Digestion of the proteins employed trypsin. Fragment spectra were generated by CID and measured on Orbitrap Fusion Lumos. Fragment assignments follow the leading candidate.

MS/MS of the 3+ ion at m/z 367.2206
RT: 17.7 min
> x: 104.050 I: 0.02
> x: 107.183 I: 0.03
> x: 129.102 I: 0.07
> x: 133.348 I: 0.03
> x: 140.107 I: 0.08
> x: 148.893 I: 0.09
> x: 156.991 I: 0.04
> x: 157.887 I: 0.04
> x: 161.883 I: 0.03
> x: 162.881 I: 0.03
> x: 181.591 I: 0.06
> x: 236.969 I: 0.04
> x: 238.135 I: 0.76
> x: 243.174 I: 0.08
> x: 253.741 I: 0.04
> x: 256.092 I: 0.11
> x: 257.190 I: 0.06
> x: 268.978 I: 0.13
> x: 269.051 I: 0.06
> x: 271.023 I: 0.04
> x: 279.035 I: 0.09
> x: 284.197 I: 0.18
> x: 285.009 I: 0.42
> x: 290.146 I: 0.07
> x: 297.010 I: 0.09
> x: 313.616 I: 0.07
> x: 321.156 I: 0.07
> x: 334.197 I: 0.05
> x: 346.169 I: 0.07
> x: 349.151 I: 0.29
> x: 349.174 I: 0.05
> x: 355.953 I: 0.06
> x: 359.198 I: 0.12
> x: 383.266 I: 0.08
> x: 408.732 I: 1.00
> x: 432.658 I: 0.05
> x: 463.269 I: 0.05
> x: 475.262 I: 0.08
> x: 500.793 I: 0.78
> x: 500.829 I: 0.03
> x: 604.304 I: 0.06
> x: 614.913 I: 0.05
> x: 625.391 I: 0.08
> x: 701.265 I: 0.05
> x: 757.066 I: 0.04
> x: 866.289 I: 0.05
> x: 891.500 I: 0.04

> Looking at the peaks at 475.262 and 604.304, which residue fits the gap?
They sit 129.042 apart, and that matches glutamate (E) (residue mass 129.043).

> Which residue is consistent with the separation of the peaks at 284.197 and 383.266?
The gap amounts to 99.069; the matching residue is valine (V) at residue mass 99.068.

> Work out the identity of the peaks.
290.146 is y2 | 475.262 is y4 | 238.135 is y4++ | 604.304 is y5 | 359.198 is y6++ | 408.732 is y7++ | 500.793 is y8++ | 334.197 is y8+++ | 284.197 is b2 | 383.266 is b3 | 625.391 is b5 | 463.269 is b8++

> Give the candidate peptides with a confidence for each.
VK[+56.0262]VLEGKDR
Probability correct: 90%